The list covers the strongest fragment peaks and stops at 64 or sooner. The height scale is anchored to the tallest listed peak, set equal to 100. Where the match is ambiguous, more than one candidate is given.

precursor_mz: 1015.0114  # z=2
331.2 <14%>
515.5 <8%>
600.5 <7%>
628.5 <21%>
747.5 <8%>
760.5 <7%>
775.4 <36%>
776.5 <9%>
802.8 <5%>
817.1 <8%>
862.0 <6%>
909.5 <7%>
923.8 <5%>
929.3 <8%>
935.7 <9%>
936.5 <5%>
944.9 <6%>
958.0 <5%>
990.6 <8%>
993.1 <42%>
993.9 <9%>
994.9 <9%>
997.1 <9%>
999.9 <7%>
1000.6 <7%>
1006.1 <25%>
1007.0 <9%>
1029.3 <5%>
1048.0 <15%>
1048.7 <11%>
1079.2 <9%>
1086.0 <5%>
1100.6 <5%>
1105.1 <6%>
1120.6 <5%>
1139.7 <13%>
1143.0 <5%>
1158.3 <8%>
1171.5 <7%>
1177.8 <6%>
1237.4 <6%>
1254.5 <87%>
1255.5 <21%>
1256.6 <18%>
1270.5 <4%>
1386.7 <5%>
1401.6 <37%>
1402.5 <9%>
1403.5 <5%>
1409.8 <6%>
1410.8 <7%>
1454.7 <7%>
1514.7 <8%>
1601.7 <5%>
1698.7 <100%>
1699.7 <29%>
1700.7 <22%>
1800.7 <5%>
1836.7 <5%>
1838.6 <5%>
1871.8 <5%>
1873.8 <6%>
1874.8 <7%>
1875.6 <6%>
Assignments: 929.3: y9; 1254.5: y11; 1401.6: y12; 1514.7: y13; 1601.7: y14; 1698.7: y15; 331.2: b1; 515.5: b3; 628.5: b4; 775.4: b5; 1100.6: b7; 1171.5: b8; 1386.7: b11; 1237.4: y11-NH3; 600.5: a4; 747.5: a5; 1006.1: parent-H2O 2+; 776.5: b5 isotope; 1255.5: y11 isotope; 1402.5: y12 isotope; 1699.7: y15 isotope
Proposed peptide: (tmt)-TPSLFPC(nem)ASGAFSSFR, 0.99
Modifications: a TMT 6/10/11-plex tag on the N-terminus and N-ethylmaleimide on C7 | Precursor mass error: +5.2 ppm | Cleavages seen: 8 of 15 | Protein: Galectin-3-binding protein (Lgals3bp, Q07797) | Position in protein: 547-562 | Precursor neutral mass: 2028.008 Da

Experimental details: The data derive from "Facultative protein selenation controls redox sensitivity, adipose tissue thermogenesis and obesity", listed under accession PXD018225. Organism of origin: Mus musculus. Cleavage enzyme: trypsin. Acquired on LTQ Orbitrap Velos with CID. Fragments were measured at unit resolution, so match them within 0.5 m/z.